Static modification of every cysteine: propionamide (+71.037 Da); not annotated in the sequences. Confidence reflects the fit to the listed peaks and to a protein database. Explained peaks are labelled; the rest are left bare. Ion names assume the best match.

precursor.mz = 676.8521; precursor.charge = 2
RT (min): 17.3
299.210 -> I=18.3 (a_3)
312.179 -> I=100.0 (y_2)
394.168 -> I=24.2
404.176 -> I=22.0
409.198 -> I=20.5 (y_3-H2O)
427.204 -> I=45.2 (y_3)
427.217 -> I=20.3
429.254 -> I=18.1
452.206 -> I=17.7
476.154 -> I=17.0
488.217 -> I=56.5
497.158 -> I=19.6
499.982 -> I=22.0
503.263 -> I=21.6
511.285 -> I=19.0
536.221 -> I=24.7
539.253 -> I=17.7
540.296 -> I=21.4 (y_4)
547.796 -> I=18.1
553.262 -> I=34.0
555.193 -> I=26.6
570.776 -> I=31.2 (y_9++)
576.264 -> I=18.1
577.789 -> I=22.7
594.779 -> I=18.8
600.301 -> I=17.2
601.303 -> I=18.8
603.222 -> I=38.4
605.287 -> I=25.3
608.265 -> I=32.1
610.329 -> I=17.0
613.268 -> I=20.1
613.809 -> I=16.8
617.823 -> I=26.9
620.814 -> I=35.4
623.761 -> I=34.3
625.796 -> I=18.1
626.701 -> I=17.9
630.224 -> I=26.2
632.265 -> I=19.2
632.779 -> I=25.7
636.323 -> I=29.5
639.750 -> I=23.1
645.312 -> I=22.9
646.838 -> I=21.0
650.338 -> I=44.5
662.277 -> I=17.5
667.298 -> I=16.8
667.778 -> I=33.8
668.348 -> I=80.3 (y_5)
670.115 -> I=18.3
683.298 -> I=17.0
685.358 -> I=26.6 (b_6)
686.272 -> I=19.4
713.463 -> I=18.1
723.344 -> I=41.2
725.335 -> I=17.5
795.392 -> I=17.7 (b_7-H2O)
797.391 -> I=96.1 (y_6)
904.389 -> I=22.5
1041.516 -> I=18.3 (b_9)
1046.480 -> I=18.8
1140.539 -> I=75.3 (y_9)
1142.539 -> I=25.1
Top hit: IVNTQEQLN[+0.9840]HR
Conf.: firm, 99%
Other possibilities: -
Modified residues: deamidation on N9 | Intensity explained: 31% | Backbone bonds with an ion: 6 of 10 | Protein: Spectrin beta chain, non-erythrocytic 2 (SPTBN2, O15020) | Residues: 929-939 | Species: Homo sapiens | Neutral mass: 1351.690 Da

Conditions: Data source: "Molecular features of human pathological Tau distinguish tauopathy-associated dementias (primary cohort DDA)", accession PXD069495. Sampled organism(s): Homo sapiens. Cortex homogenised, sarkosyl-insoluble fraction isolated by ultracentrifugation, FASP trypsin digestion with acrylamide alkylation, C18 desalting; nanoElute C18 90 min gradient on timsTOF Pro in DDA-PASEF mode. Conditions of this sample: material: cerebral cortex; clinical group: chronic traumatic encephalopathy; extract: sarkosyl-insoluble fraction. Protease for the digest: trypsin. Data were collected on timsTOF Pro.